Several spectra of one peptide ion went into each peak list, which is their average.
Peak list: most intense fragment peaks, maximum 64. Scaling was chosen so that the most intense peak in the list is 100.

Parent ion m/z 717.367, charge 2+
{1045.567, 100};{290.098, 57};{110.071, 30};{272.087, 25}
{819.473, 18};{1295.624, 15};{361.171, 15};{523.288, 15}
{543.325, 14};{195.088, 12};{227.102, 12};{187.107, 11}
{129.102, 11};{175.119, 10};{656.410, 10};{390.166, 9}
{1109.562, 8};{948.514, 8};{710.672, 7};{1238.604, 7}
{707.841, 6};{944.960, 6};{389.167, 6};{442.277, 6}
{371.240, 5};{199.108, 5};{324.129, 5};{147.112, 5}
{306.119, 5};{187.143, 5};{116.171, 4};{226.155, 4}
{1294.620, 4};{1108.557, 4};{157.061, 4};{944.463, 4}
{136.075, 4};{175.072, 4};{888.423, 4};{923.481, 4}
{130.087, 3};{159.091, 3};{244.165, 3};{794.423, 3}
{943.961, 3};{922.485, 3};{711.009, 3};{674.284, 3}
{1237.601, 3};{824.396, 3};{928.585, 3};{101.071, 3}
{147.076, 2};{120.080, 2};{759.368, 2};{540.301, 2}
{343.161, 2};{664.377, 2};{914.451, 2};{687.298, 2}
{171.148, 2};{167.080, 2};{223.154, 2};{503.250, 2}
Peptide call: SSDVPEYITAPVR
Match probability: 99%
Modifications: none
Theoretical neutral mass: 1432.7198 Da
Explained intensity: 60%
Backbone bonds with an ion: 10 of 12
Identified fragments: {"imm Y": 136.075, "a2": 147.076, "b2-H2O": 157.061, "b2": 175.072, "y1": 175.119, "PE-CO internal": 199.108, "PE internal": 227.102, "b3-H2O": 272.087, "b3": 290.098, "a4": 361.171, "y3": 371.240, "b4": 389.167, "PEY internal": 390.166, "y4": 442.277, "PEYI internal": 503.250, "y9^2": 523.288, "y5": 543.325, "y6": 656.410, "y7": 819.473, "y8": 948.514, "y9": 1045.567}

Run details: Origin (species): Escherichia coli. Which fragmentation method? HCD.